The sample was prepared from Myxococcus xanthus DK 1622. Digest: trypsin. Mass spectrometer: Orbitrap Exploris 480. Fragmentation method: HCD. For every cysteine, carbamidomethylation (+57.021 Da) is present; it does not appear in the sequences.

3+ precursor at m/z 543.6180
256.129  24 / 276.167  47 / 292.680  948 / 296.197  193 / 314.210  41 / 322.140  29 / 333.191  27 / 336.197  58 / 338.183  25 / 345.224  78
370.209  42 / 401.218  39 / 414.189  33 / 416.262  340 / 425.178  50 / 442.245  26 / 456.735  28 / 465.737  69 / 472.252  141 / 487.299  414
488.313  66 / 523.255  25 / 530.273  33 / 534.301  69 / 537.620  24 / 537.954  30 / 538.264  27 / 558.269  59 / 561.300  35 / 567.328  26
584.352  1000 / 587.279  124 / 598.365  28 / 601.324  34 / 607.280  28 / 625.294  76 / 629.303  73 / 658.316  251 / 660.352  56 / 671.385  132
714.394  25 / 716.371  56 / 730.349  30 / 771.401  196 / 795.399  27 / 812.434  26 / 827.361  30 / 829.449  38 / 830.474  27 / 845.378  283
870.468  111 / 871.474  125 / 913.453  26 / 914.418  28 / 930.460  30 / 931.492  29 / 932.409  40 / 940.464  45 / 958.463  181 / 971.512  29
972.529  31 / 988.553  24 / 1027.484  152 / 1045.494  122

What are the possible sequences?
GYTVHATDLSPAAVAR
Certainty: secure

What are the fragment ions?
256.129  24 [internal SPA] / 276.167  47 [?] / 292.680  948 [y6^2+] / 296.197  193 [?] / 314.210  41 [?] / 322.140  29 [b3] / 333.191  27 [?] / 336.197  58 [y7^2+] / 338.183  25 [internal TVH] / 345.224  78 [y3]
370.209  42 [?] / 401.218  39 [?] / 414.189  33 [b8-H2O^2+] / 416.262  340 [y4] / 425.178  50 [internal HATD] / 442.245  26 [?] / 456.735  28 [?] / 465.737  69 [?] / 472.252  141 [?] / 487.299  414 [y5]
488.313  66 [?] / 523.255  25 [b10^2+] / 530.273  33 [a5] / 534.301  69 [?] / 537.620  24 [p-H2O^3+] / 537.954  30 [p-H2O^3+ iso1] / 538.264  27 [?] / 558.269  59 [b5] / 561.300  35 [?] / 567.328  26 [y6-NH3]
584.352  1000 [y6] / 587.279  124 [?] / 598.365  28 [?] / 601.324  34 [?] / 607.280  28 [?] / 625.294  76 [?] / 629.303  73 [b6] / 658.316  251 [?] / 660.352  56 [?] / 671.385  132 [y7]
714.394  25 [?] / 716.371  56 [?] / 730.349  30 [b7] / 771.401  196 [?] / 795.399  27 [?] / 812.434  26 [?] / 827.361  30 [b8-H2O] / 829.449  38 [?] / 830.474  27 [?] / 845.378  283 [b8]
870.468  111 [?] / 871.474  125 [?] / 913.453  26 [?] / 914.418  28 [?] / 930.460  30 [?] / 931.492  29 [?] / 932.409  40 [?] / 940.464  45 [?] / 958.463  181 [b9] / 971.512  29 [?]
972.529  31 [?] / 988.553  24 [?] / 1027.484  152 [b10-H2O] / 1045.494  122 [b10]
Apparently also in the isolation window: LTVLADAPER (2+), giving b3 314.210, y4 472.252, y5 587.279, y6 658.316, y7 771.401, y8 870.468, y9 971.512